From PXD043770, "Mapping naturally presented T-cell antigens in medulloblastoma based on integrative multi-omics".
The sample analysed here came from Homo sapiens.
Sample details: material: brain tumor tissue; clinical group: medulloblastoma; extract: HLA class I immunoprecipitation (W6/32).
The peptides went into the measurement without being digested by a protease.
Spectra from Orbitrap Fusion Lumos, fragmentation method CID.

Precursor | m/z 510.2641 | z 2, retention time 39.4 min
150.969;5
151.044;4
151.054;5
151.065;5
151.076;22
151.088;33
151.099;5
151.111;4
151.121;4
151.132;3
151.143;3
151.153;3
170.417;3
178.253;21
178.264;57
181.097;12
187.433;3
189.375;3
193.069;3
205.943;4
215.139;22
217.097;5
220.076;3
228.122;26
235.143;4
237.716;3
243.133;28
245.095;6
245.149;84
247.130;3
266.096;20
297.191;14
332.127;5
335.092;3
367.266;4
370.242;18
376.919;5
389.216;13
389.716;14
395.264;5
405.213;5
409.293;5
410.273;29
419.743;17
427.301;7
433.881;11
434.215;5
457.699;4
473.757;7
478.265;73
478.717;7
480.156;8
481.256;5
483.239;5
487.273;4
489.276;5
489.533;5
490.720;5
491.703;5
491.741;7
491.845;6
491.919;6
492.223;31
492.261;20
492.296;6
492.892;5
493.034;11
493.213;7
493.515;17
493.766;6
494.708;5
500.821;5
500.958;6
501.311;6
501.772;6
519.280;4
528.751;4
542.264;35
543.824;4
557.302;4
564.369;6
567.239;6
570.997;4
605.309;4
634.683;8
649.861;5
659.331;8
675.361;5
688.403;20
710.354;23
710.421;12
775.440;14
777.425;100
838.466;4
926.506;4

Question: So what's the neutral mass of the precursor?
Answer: 1018.514 Da, obtained as 2 × (m/z − 1.00728).

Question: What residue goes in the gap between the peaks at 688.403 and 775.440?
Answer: Measured gap 87.037 versus residue mass 87.032: a match to serine (S).

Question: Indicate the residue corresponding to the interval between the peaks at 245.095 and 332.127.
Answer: Subtraction gives 87.032, which matches the residue mass of serine (S) (87.032).

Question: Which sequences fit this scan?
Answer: M(ox)PSPIPAKY 99%

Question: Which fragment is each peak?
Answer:
  478.265 y4
  688.403 y6
  775.440 y7
  245.095 b2
  332.127 b3
  542.264 b5
  710.354 b7
  181.097 b2-CH4SO

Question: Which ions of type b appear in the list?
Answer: b2, b3, b5 and b7.